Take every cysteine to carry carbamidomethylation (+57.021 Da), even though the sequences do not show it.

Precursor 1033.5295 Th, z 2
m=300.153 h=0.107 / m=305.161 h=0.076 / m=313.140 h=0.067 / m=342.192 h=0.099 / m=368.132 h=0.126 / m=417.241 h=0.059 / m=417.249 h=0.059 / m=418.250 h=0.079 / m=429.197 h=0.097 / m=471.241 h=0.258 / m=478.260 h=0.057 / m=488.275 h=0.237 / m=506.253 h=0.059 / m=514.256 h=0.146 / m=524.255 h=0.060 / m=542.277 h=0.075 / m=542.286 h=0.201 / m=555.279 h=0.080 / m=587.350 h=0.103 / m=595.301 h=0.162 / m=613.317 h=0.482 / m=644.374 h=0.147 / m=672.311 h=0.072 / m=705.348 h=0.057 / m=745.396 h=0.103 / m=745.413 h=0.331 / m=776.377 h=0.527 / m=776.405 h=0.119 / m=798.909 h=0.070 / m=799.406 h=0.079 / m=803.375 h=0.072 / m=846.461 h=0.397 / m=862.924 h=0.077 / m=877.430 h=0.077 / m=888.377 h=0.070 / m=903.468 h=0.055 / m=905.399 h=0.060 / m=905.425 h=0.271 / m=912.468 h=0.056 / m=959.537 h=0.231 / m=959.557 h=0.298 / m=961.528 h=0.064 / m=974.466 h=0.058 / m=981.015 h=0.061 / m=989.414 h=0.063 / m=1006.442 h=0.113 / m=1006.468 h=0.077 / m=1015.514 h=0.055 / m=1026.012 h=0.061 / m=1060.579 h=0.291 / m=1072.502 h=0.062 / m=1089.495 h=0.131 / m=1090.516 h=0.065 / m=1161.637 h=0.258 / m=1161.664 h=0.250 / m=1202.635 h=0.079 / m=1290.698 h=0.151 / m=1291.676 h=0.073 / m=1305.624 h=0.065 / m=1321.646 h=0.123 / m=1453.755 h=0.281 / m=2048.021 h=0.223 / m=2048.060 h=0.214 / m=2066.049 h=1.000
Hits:
#1 ELVEAAYETTLTTGVALER	high
Mods: none; Molecular formula: C90H148N22O33; Matched intensity: 64%; Bonds covered: 15 of 18; Source protein: enoyl-CoA hydratase (CA606_15365, A0A290MRG3); Residues: 214-232; Measured neutral mass: 2065.044 Da; Residues the ladder does not order: E1-L2, L17-R19
Marked peaks:
300.153: int. VEA
417.249: y3
471.241: b4
488.275: y4
542.286: b5
587.350: y5
595.301: b6-H2O
613.317: b6
644.374: y6
745.413: y7
776.377: b7
846.461: y8
862.924: y16²⁺
877.430: a8
903.468: y17-H2O²⁺
905.425: b8
912.468: y17²⁺
959.557: y9
1006.468: b9
1060.579: y10
1089.495: b10-H2O
1161.637: y11
1290.698: y12
1321.646: b12
1453.755: y13
2066.049: prec

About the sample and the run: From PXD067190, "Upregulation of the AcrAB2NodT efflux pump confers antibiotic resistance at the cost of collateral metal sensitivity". The sample originates from Caulobacter vibrioides. The study asks what physiological cost comes from constitutive upregulation of the AcrAB2NodT efflux pump in a Caulobacter vibrioides tipR deletion mutant, which is sensitive to copper and other transition metals. Whole-cell proteomes of exponential-phase cultures, treated with copper for one hour, were analysed by LC-MS/MS. Protein digestion was performed with trypsin. Source instrument: timsTOF Pro.